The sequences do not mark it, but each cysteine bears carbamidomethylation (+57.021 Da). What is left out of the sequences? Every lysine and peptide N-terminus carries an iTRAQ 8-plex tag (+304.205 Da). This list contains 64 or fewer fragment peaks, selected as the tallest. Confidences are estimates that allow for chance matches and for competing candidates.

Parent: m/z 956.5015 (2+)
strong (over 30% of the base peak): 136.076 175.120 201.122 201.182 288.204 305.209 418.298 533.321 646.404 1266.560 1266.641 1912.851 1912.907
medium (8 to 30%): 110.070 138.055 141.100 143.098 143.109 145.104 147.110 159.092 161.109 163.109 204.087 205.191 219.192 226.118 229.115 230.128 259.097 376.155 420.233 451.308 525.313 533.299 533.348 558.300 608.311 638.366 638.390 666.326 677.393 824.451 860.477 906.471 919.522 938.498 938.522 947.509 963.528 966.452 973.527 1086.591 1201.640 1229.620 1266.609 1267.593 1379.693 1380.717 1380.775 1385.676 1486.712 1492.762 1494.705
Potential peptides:
1) LDLPPYETFEDLR	0.99
Modifications: only the fixed ones
Chemical formula: C81[13C]7H134N19[15N]O27
Monoisotopic mass: 1910.9932 Da
Matched intensity: 31%
Bond coverage: 6 of 12
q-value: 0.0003
Protein: HECT-type E3 ubiquitin transferase (NEDD4L, A0ABI7Y2E5)
Residues: 1217-1229
Organism: Felis catus
Stretches of unproven order: P4-F9, E10-D11
Fragment matches:
y1	175.120
y2	288.204
y10	1266.609
y11	1379.693
y12	1494.705
b1	418.298
b2	533.321
b3	646.404
b9	1380.717
precursor-H2O++	947.509
Imm-Y	136.076

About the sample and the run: Sample source (organism): Felis catus. Experimental condition: time: 7 days post-infection. Digestion: trypsin. Acquisition was done on TripleTOF 5600.